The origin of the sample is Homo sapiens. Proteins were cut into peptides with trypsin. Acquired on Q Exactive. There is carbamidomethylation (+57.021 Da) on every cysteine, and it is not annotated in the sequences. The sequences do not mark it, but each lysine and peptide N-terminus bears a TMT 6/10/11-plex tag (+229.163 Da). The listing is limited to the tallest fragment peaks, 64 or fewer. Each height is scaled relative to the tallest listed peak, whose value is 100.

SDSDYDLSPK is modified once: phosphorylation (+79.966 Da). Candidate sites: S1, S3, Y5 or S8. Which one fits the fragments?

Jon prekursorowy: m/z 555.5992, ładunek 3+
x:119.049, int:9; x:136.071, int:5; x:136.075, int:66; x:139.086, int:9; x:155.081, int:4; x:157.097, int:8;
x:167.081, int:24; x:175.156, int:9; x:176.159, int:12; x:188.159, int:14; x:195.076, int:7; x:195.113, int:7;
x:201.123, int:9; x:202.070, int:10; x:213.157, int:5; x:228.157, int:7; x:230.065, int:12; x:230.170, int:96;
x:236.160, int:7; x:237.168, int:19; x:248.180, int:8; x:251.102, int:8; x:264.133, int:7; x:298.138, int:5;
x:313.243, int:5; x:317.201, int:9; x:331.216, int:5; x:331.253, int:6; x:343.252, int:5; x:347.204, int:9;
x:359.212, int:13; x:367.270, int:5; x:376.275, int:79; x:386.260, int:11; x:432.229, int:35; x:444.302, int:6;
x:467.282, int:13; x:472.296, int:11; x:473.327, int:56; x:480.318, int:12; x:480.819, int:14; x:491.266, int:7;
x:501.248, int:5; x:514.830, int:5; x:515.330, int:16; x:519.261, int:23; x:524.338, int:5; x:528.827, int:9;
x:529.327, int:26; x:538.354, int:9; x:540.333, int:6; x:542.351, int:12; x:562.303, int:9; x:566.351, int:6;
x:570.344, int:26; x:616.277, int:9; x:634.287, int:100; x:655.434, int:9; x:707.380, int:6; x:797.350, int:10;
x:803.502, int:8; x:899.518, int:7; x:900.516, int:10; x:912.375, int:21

S8 is the site: SDSDYDLS(ph)PK. What is seen for b5 at 797.350 and b6 at 912.375 fits S8 and does not fit Y5. Looking at b3 at 519.261, b4 at 634.287 and b6 at 912.375, the match is with S8, not with S3. Fits S8, not S1: b2 at 432.229, b3 at 519.261 and b4 at 634.287.

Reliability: very strong
Explained peaks: 376.275 = y1 +K, 473.327 = y2 +P, 237.168 = y2(2+), 317.201 = b1 +S, 432.229 = b2 +D, 519.261 = b3 +S, 634.287 = b4 +D, 797.350 = b5 +Y, 912.375 = b6 +D, 542.351 = y3-H3PO4, 655.434 = y4-H3PO4, 501.248 = b3-H2O, 616.277 = b4-H2O, 491.266 = a3, 136.075 = immonium Y, 230.170 = intact tag